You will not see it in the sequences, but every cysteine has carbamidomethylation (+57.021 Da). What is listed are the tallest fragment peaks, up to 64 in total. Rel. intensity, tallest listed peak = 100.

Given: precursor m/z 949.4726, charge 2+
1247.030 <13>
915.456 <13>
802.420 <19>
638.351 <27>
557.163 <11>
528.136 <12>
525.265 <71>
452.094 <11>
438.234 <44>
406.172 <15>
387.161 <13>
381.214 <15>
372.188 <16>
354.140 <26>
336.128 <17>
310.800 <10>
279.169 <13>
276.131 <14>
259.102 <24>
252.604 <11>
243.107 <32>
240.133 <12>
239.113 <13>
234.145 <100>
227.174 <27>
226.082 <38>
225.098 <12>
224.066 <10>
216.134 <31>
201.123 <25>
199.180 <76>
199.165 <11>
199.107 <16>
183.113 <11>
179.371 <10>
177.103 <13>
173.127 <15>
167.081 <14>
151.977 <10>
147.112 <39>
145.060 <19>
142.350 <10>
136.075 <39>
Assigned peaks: 136.075: imm(Y); 145.060: internal SG; 147.112: y1; 173.127: internal LS-CO; 183.113: internal LS-H2O; 199.180: a2; 201.123: internal LS; 216.134: y2-H2O; 227.174: b2; 234.145: y2; 243.107: internal NQ; 259.102: internal SGN; 372.188: internal LSGN; 381.214: y3; 387.161: internal SGNQ; 406.172: internal QNY; 438.234: y4; 525.265: y5; 638.351: y6; 915.456: y8
First choice: LLSGNQNQQNYLSGFSK (confidence 99%)
Formula: C82H128N24O28 | Monoisotopic mass: 1896.9330 Da | Error: -1.2 ppm | Explained intensity: 67% | Specificity: one end was not made by the enzyme

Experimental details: Protease for the digest: trypsin. Fragmentation by HCD.